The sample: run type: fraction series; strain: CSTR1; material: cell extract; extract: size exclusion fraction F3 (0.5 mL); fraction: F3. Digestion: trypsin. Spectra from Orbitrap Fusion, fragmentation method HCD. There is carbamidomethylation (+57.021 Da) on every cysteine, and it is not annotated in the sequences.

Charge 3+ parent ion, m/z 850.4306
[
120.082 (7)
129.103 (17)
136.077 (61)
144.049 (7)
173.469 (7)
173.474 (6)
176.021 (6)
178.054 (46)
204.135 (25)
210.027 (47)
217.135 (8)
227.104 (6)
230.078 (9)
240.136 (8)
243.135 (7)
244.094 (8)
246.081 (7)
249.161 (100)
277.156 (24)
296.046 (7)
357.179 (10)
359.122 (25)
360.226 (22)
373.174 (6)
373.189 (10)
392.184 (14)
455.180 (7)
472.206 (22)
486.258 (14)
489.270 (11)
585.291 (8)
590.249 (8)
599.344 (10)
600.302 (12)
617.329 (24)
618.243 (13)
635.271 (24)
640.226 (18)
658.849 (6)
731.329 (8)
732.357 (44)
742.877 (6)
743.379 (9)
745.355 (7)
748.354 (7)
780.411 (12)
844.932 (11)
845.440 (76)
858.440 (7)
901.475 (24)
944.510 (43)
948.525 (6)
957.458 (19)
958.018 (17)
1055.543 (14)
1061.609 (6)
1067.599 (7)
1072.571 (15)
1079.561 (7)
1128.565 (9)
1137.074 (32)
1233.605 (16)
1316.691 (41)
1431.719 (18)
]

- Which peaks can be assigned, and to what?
  204.135 y_2
360.226 y_4
489.270 y_5
617.329 y_6
732.357 y_7
845.440 y_8
944.510 y_9
1072.571 y_10
1316.691 y_12
658.849 y_12^2
1431.719 y_13
780.411 y_14^2
844.932 y_15^2
901.475 y_16^2
958.018 y_17^2
1079.561 y_19^2
1137.074 y_20^2
277.156 b_2
392.184 b_3
635.271 b_5
748.354 b_6
1233.605 b_10
129.103 y_1-H2O
600.302 y_6-NH3
1055.543 y_10-NH3
1128.565 y_20-NH3^2
618.243 b_5-NH3
731.329 b_6-NH3
249.161 a_2
230.078 internal DN
243.135 internal EI
244.094 internal NE
357.179 internal NEI
359.122 internal DNE
373.174 internal EKD
373.189 internal PFQ
472.206 internal IDNE
486.258 internal LEKD
120.082 imm(F)
136.077 imm(Y)

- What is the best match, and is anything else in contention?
  YIDNEILEKDPFQVLDQEGVGK (confidence 0.99)

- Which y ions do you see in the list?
  y2, y4, y5, y6, y7, y8, y9, y10, y12, y13, y14, y15, y16, y17, y19 and y20.

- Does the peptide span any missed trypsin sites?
  1, C-terminal to K9.

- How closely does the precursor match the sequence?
  Theoretical m/z = 850.4305, thus error = +0.1 ppm.

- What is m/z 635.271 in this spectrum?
  The ion b_5 accounts for m/z 635.271: the first 5 residues (YIDNE), charge 1+.